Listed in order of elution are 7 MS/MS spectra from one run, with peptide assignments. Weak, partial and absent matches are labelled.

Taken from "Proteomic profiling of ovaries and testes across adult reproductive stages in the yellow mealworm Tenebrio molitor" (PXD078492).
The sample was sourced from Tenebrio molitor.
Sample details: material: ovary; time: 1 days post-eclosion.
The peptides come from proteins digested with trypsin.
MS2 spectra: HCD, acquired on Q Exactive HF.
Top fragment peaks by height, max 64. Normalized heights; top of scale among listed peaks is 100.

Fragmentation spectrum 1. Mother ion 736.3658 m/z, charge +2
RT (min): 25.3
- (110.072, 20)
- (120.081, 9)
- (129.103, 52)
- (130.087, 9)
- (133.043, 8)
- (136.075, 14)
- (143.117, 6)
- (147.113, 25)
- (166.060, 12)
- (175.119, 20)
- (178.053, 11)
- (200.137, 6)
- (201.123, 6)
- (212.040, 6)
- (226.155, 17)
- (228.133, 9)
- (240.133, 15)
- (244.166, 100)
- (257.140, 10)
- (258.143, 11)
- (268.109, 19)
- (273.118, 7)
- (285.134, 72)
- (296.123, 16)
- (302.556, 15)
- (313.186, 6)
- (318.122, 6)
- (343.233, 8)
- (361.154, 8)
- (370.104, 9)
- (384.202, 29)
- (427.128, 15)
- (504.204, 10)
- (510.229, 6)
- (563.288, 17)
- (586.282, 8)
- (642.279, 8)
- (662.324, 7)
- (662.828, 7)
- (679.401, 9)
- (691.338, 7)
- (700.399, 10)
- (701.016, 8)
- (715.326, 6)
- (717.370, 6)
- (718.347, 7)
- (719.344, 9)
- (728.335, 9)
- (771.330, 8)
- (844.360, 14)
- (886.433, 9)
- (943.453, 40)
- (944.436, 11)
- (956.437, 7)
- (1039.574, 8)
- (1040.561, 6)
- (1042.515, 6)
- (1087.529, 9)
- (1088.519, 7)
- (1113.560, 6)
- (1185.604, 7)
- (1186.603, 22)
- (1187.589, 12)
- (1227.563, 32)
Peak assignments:
m/z 110.072: immonium H
m/z 120.081: immonium F
m/z 129.103: y1-H2O+
m/z 130.087: y1-NH3+
m/z 147.113: y1+
m/z 226.155: y2-H2O+
m/z 244.166: y2+
m/z 257.140: a2+
m/z 285.134: b2+
m/z 313.186: y6-H2O++
m/z 384.202: b3+
m/z 642.279: b5+
m/z 662.324: y12++
m/z 662.828: y12++ isotope
m/z 700.399: y7+
m/z 771.330: b6+
m/z 956.437: b8+
m/z 1087.529: y10+
m/z 1186.603: y11+
m/z 1227.563: b11+
First choice: FHVEEEGKGVDPK at M+1 (secure)
Chemical formula: C65H99N17O22
Precursor neutral mass: 1470.717 Da (M+1 peak)

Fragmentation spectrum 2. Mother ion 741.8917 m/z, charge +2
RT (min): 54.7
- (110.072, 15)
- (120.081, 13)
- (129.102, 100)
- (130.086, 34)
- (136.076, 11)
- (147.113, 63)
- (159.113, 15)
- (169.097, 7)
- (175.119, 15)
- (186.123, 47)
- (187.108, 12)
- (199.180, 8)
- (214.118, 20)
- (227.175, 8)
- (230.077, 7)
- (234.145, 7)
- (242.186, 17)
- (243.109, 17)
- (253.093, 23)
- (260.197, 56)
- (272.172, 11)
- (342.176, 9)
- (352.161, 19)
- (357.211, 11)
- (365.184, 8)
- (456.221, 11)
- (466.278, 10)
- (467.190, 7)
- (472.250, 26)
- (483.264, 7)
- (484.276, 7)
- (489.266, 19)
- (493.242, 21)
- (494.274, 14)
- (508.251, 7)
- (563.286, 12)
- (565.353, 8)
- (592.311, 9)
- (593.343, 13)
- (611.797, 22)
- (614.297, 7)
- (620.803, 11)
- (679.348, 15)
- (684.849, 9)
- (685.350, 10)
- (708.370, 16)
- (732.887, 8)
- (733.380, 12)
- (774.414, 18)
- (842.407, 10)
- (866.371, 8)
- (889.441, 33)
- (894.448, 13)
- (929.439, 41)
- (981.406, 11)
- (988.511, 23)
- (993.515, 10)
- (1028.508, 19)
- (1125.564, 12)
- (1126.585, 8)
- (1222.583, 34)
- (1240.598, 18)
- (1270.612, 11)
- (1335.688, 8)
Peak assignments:
m/z 110.072: immonium H
m/z 129.102: y1-H2O+
m/z 130.086: y1-NH3+
m/z 147.113: y1+
m/z 186.123: int. VN-CO
m/z 214.118: int. VN
m/z 230.077: int. ND
m/z 242.186: b2+
m/z 253.093: int. DH
m/z 260.197: y2+
m/z 352.161: int. DHV
m/z 357.211: b3+
m/z 466.278: a4+
m/z 467.190: int. DHVD
m/z 489.266: y4+
m/z 494.274: b4+
m/z 563.286: y9++
m/z 593.343: b5+
m/z 611.797: b10++
m/z 620.803: y10++
m/z 684.849: y11++
m/z 685.350: y11++ isotope
m/z 708.370: b6+
m/z 732.887: precursor-NH3++
m/z 774.414: y6+
m/z 889.441: y7+
m/z 894.448: b7+
m/z 988.511: y8+
m/z 993.515: b8+
m/z 1125.564: y9+
m/z 1222.583: b10+
m/z 1240.598: y10+
First choice: LKDHVDWVNDIK at M+1 (secure)
Chemical formula: C67H104N18O20
Precursor neutral mass: 1481.769 Da (M+1 peak)

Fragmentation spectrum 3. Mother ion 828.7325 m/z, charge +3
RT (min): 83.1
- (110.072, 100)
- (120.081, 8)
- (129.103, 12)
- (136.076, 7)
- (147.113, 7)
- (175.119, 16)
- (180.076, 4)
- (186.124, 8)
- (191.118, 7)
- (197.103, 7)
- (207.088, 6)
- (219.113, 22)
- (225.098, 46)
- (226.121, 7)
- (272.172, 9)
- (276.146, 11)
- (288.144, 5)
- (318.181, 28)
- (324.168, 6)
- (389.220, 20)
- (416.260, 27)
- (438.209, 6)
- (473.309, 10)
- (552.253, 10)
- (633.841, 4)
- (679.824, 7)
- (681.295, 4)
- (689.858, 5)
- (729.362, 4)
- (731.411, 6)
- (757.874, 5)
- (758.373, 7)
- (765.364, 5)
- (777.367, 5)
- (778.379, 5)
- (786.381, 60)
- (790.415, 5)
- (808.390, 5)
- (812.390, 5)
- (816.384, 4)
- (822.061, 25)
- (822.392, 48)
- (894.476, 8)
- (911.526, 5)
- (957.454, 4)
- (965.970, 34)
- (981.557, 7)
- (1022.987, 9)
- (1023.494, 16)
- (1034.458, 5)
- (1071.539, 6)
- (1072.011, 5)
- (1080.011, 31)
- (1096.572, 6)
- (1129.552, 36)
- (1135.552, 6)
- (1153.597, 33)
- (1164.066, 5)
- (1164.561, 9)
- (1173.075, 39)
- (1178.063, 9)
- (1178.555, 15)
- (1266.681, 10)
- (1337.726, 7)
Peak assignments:
m/z 110.072: immonium H
m/z 120.081: immonium F
m/z 136.076: immonium Y
m/z 175.119: y1+
m/z 197.103: a2+
m/z 207.088: b2-H2O+
m/z 225.098: b2+
m/z 324.168: b3+
m/z 416.260: y3+
m/z 438.209: b4+
m/z 552.253: b5+
m/z 731.411: y6+
m/z 822.061: precursor-H2O+++
m/z 822.392: precursor-NH3+++
m/z 894.476: y7+
m/z 957.454: y15-NH3++
m/z 965.970: y15++
m/z 1022.987: y16++
m/z 1023.494: y8+
m/z 1080.011: y17++
m/z 1129.552: y18++
m/z 1164.066: y19-H2O++
m/z 1164.561: y19-NH3++
m/z 1173.075: y19++
First choice: HSVNNPYSQFREEYSLDQIR at M+2 (secure)
Chemical formula: C108H160N32O36
Precursor neutral mass: 2483.176 Da (M+2 peak)

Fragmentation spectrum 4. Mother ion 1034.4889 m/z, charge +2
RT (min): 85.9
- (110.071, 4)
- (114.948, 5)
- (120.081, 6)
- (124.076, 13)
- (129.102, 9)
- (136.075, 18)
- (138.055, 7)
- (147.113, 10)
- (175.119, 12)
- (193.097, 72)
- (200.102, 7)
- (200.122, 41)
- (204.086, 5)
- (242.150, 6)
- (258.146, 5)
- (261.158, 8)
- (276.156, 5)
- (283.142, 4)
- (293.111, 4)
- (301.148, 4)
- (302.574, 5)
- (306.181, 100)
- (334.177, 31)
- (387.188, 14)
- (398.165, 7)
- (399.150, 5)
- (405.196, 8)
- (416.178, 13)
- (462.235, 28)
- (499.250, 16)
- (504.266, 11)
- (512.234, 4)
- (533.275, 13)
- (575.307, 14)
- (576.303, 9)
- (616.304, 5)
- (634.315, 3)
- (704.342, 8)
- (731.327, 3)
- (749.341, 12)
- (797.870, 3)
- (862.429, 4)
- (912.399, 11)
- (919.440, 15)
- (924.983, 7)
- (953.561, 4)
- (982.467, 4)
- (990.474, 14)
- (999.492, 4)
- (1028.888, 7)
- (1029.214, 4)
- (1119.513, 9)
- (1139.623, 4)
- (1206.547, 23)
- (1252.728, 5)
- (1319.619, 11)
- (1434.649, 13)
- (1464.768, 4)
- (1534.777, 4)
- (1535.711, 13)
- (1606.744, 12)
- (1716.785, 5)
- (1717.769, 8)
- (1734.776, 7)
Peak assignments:
m/z 129.102: y1-H2O+
m/z 136.075: immonium Y
m/z 147.113: y1+
m/z 193.097: a1+
m/z 200.102: int. QA
m/z 242.150: int. IQ
m/z 258.146: y2-H2O+
m/z 276.156: y2+
m/z 283.142: int. QAT-H2O
m/z 301.148: int. QAT
m/z 306.181: a2+
m/z 334.177: b2+
m/z 387.188: y3-H2O+
m/z 405.196: y3+
m/z 416.178: int. QATD
m/z 462.235: b3+
m/z 504.266: y4+
m/z 533.275: b4+
m/z 575.307: y5+
m/z 616.304: b5-H2O+
m/z 634.315: b5+
m/z 704.342: y6+
m/z 731.327: b6-H2O+
m/z 749.341: b6+
m/z 862.429: b7+
m/z 919.440: y8+
m/z 990.474: y9+
m/z 1119.513: y10+
m/z 1206.547: y11+
m/z 1319.619: y12+
m/z 1434.649: y13+
m/z 1535.711: y14+
m/z 1606.744: y15+
m/z 1716.785: y16-H2O+
m/z 1717.769: y16-NH3+
m/z 1734.776: y16+
First choice: (+57.02)-YIQATDLSEASQEAVEEK (uncertain)
Precursor neutral mass: 2066.963 Da

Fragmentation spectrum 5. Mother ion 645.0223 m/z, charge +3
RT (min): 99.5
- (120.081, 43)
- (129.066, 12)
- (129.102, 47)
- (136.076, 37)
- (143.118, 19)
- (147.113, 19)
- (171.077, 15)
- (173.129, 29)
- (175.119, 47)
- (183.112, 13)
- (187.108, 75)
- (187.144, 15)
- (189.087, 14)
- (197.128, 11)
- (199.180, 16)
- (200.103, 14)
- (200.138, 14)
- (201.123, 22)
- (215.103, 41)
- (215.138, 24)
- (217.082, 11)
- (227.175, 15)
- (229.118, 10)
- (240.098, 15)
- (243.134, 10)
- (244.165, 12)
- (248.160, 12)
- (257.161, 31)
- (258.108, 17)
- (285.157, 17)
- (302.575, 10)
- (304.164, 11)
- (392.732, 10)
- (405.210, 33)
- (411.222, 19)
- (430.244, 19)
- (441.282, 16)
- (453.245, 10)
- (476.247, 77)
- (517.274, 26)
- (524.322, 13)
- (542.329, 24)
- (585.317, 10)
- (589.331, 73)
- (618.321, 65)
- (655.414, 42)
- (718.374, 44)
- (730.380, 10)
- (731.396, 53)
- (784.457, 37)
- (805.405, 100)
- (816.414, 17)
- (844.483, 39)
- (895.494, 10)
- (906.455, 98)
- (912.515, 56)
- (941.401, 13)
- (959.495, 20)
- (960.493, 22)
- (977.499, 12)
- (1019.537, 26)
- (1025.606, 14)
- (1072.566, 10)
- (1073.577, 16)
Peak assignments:
m/z 171.077: int. TS-H2O
m/z 175.119: y1+
m/z 183.112: b2-NH3+
m/z 187.144: int. LT-CO
m/z 189.087: int. TS
m/z 197.128: int. LT-H2O
m/z 200.103: int. AQ
m/z 200.138: b2+
m/z 215.138: int. LT
m/z 217.082: int. SE
m/z 240.098: int. EQ-H2O
m/z 243.134: int. IE
m/z 258.108: int. EQ
m/z 304.164: y2+
m/z 392.732: b7++
m/z 405.210: y3+
m/z 441.282: b4+
m/z 476.247: y4+
m/z 524.322: b5-H2O+
m/z 542.329: b5+
m/z 589.331: y5+
m/z 655.414: b6+
m/z 718.374: y6+
m/z 784.457: b7+
m/z 805.405: y7+
m/z 895.494: b8-NH3+
m/z 906.455: y8+
m/z 912.515: b8+
m/z 1019.537: y9+
m/z 1025.606: b9+
First choice: KAQLTIEQLTSELATER at M+2 (secure)
Chemical formula: C82H143N23O30
Precursor neutral mass: 1932.045 Da (M+2 peak)

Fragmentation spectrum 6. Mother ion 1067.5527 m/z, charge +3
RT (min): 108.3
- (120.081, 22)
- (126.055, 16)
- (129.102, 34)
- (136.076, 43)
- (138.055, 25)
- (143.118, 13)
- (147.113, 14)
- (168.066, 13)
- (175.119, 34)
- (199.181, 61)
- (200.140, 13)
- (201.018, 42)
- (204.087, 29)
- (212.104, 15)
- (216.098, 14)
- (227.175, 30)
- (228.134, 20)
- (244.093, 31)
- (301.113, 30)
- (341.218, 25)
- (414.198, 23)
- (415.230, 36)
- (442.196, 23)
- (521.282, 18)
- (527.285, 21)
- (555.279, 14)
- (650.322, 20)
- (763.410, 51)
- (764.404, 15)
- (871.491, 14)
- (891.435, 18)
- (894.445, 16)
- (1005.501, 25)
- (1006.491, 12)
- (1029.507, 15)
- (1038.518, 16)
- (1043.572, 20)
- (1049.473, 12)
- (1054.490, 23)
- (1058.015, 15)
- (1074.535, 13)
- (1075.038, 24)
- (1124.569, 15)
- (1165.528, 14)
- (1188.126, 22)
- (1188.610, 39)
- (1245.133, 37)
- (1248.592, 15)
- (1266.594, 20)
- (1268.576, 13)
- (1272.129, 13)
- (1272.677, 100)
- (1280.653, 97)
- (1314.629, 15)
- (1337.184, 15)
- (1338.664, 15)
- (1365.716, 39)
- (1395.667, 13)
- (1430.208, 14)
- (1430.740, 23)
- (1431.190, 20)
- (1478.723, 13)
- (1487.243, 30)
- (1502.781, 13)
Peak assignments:
m/z 120.081: immonium F
m/z 175.119: y1+
m/z 199.181: a2+
m/z 200.140: int. IN-CO
m/z 216.098: int. NE-CO
m/z 227.175: b2+
m/z 228.134: int. IN
m/z 244.093: int. NE
m/z 301.113: int. NEG
m/z 341.218: b3+
m/z 414.198: int. INEG
m/z 521.282: y4+
m/z 527.285: b5+
m/z 650.322: y5+
m/z 763.410: y6+
m/z 891.435: y15++
m/z 1005.501: y8+
m/z 1074.535: y18++
m/z 1075.038: y18++ isotope
m/z 1188.126: y21++
m/z 1245.133: y22++
m/z 1248.592: y10+
m/z 1272.129: y23-NH3++
m/z 1280.653: y23++
m/z 1337.184: y24++
m/z 1365.716: y25++
m/z 1395.667: y11+
m/z 1430.208: y26++
m/z 1430.740: b27-H2O++
m/z 1478.723: y12-H2O+
m/z 1487.243: y27++
First choice: LINEGIANGAVRPLPSTTFNENQIEQAFR at M+1 (secure)
Chemical formula: C140H223N41O45
Precursor neutral mass: 3199.636 Da (M+1 peak)

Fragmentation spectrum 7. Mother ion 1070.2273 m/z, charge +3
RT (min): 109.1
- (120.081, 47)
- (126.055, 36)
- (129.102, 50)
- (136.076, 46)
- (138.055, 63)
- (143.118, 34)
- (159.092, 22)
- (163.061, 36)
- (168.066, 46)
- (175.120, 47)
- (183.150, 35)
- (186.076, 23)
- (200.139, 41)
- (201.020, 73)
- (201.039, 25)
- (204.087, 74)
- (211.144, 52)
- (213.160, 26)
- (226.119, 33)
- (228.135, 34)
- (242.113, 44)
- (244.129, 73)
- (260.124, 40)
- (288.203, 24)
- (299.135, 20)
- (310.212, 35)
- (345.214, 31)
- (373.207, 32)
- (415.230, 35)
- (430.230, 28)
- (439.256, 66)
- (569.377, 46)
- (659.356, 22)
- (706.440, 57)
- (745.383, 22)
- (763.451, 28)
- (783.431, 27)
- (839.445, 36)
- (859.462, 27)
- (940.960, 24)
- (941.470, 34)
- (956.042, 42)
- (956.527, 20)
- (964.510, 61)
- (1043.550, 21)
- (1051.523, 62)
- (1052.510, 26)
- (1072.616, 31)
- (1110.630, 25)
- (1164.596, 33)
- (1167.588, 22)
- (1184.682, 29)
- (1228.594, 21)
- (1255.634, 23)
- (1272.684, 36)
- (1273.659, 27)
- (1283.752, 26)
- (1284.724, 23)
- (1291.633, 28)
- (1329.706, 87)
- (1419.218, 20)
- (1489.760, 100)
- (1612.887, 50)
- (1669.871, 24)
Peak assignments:
m/z 136.076: immonium Y
m/z 175.120: y1+
m/z 242.113: b2-H2O+
m/z 260.124: b2+
m/z 288.203: y2+
m/z 299.135: b3-H2O+
m/z 345.214: y6-NH3++
m/z 430.230: b4+
m/z 706.440: y6+
m/z 1110.630: y10+
m/z 1291.633: b25-H2O++
m/z 1612.887: y14+
First choice: (+57.02)-TTGIVLDSGDGVSHTVPIYEGYALPHAILR (outside chance); alternatively TTGIVLDSGDGVSH(+57.02)TVPIYEGYALPHAILR (outside chance)
The peaks do not settle the modification site.
Precursor neutral mass: 3207.660 Da